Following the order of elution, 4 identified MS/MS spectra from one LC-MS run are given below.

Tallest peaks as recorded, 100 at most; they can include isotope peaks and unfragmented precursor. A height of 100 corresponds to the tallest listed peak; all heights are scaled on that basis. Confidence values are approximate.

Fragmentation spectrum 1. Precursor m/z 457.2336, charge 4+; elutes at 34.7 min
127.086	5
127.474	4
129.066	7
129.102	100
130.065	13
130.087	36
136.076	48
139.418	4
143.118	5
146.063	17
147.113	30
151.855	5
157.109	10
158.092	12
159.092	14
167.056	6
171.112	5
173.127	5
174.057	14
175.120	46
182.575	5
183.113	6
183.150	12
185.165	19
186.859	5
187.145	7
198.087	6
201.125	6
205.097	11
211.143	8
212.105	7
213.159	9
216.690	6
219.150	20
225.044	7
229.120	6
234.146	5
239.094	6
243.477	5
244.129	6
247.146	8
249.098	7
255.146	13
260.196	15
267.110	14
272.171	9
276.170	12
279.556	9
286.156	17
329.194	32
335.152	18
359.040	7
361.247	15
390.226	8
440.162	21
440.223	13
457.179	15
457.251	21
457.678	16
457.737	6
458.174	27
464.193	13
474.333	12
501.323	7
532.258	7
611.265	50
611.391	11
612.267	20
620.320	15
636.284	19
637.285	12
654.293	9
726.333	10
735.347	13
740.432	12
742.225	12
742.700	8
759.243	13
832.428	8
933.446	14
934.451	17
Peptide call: VFGADKFKPTDYQGPR
Conf.: 0.90
Lower-ranked matches: none close
Formula: C84H124N22O24
Species: Elysia crispata
What each peak is: immonium Y 136.076 | y1 175.120 | y3 329.194 | a2 219.150 | b3-H2O 286.156 | y8 isotope 934.451 | y5 620.320 | y8 933.446 | y6 735.347 | y2-NH3 255.146 | y4-NH3 440.223 | a3 276.170 | y1-NH3 158.092 | y1-H2O 157.109 | y2 272.171 | b2 247.146 | KFKP internal 501.323

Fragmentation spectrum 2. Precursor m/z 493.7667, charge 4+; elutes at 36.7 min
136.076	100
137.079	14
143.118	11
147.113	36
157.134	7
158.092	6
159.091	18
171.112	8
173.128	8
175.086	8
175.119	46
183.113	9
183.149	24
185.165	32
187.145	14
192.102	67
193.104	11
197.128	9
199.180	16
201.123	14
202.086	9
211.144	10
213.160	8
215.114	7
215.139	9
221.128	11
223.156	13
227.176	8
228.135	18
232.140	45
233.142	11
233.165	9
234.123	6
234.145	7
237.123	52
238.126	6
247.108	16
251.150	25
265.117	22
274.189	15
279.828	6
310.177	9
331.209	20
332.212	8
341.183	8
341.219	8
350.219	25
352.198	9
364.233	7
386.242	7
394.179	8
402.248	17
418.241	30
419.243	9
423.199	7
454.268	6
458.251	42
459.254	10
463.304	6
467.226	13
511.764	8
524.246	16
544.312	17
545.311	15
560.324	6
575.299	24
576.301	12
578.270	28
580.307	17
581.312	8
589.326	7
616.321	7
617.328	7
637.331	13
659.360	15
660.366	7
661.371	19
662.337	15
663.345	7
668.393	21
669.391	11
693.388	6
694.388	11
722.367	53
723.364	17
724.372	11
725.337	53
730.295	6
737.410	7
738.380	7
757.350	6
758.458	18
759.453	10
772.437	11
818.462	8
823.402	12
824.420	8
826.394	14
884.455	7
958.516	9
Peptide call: VLHITDTGIGM[Oxidation]TKDDLVK
Conf.: 0.90
Lower-ranked matches: none close
Formula: C85H146N22O29S
Species: Elysia crispata
What each peak is: y1 147.113 | a2 185.165 | b3 350.219 | b6-H2O 661.371 | y9-CH4SO 958.516 | b2 213.160 | y7 818.462 | y9²⁺ 511.764 | y5 589.326 | b4 463.304

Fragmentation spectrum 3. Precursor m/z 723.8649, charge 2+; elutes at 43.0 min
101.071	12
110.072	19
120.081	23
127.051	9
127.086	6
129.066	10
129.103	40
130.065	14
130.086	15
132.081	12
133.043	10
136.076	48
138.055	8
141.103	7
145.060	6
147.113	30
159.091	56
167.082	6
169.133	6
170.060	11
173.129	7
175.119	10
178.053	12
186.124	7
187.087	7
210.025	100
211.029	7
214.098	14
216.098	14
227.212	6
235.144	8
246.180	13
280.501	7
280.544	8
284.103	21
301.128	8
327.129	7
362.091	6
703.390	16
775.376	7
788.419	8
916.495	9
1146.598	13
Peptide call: WNTENVLNTEVK
Conf.: 0.90
Lower-ranked matches: none close
Formula: C63H99N17O22
Species: Elysia crispata
What each peak is: immonium W 159.091 | y1-H2O 129.103 | y1 147.113 | b2-NH3 284.103 | y6 703.390 | y1-NH3 130.086 | y2 246.180 | y10 1146.598 | y8 916.495 | b2 301.128

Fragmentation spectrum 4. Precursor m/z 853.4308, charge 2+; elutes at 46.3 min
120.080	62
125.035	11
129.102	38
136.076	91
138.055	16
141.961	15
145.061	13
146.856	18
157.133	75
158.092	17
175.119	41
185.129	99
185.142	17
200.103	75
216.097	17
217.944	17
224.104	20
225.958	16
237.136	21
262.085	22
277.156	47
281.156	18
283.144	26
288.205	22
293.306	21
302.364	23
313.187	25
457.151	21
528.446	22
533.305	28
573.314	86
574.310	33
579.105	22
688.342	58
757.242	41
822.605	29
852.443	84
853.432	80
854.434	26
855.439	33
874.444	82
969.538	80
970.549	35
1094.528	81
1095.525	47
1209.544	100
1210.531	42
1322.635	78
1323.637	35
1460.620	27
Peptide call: AIAQLDGYSVDGNNIR
Conf.: 0.99
Lower-ranked matches: none close
Formula: C72H116N22O26
Species: Elysia crispata
What each peak is: y11 1209.544 | b2 185.129 | immonium Y 136.076 | y5 573.314 | y8 874.444 | y10 1094.528 | parent²⁺ 853.432 | y12 1322.635 | a2 157.133 | AQ internal 200.103 | y6 688.342 | y10 isotope 1095.525 | y1 175.119 | y12 isotope 1323.637 | IAQ internal 313.187 | y2 288.205 | y1-NH3 158.092

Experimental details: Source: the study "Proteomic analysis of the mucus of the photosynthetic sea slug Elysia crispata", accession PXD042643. Species: Elysia crispata. The study characterises the protein composition of mucus secreted by the photosynthetic sea slug Elysia crispata. Mucus was collected from laboratory-reared adults as three pooled samples (seven animals each) to assess sampling reproducibility and annotate mucus protein functions. The sample: material: mucus; time: adult. Digested with trypsin. Measured on Q Exactive (HCD).